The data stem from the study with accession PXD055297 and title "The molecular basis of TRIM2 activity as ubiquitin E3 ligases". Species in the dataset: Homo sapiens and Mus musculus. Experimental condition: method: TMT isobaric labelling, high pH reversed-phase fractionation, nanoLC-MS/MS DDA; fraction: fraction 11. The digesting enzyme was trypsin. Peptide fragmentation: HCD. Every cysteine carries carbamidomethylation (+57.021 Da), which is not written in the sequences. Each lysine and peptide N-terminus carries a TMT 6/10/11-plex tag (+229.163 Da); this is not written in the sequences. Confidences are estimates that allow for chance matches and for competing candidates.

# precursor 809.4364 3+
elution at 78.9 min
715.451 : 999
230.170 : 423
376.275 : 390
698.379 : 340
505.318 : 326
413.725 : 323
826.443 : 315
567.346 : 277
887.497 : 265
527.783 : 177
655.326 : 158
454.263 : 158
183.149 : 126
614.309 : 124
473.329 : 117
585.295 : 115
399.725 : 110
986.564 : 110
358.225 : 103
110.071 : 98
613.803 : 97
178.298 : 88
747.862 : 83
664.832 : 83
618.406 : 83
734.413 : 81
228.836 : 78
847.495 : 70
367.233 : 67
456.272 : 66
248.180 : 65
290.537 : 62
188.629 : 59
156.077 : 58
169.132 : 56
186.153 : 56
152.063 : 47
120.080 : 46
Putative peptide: HSLMQLDDGTLVGDPLEK (very strong)
Mass error: -2.3 ppm; Matched intensity: 79%; Backbone bonds with an ion: 14 of 17; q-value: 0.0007; Residues whose order the peaks leave open: L6-D7, T10-L11, G13-D14
Peak annotations: 110.071: Imm-H, 230.170: intact tag, 358.225: y4++, 367.233: b1, 376.275: y1, 413.725: b5++, 454.263: b2, 505.318: y2, 527.783: b7++, 567.346: b3, 585.295: b8++, 613.803: b9++, 614.309: b9++ M+1, 618.406: y3, 655.326: b10-H2O++, 698.379: b4, 715.451: y4, 826.443: b5, 887.497: y6, 986.564: y7